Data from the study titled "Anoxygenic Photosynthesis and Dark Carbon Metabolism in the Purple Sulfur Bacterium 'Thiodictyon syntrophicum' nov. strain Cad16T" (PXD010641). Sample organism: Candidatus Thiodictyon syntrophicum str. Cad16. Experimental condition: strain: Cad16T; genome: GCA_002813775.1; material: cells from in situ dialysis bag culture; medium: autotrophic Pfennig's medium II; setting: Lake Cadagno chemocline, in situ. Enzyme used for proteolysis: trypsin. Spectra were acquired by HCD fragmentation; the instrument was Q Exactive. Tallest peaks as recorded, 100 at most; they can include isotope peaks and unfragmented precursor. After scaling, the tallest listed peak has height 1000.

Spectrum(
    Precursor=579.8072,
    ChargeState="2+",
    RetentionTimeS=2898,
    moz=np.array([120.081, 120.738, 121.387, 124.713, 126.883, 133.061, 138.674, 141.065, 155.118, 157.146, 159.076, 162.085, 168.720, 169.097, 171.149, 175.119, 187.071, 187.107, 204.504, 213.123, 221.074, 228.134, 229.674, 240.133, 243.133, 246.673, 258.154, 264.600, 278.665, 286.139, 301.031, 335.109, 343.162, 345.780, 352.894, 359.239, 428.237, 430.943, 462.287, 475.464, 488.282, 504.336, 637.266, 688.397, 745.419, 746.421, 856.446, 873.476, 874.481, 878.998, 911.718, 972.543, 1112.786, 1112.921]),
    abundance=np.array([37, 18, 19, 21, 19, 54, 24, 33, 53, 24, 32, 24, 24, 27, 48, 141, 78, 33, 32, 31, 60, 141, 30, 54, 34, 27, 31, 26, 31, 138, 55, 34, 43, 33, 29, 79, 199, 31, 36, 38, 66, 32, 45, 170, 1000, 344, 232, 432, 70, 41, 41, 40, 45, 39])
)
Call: ADVQGSLEALR
Conf.: high
Modifications: none
Monoisotopic mass: 1157.6041 Da
Precursor mass error: -3.6 ppm
Explained intensity: 72%
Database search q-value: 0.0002
Explained peaks:
a2: 159.08
y1: 175.12
b2: 187.07
int. VQ: 228.13
int. LE: 243.13
b3: 286.14
int. DVQ: 343.16
y3: 359.24
y8-H2O^2: 428.24
y4: 488.28
y6: 688.40
y7: 745.42
y7+i: 746.42
y8-NH3: 856.45
y8: 873.48
y8+i: 874.48
y9: 972.54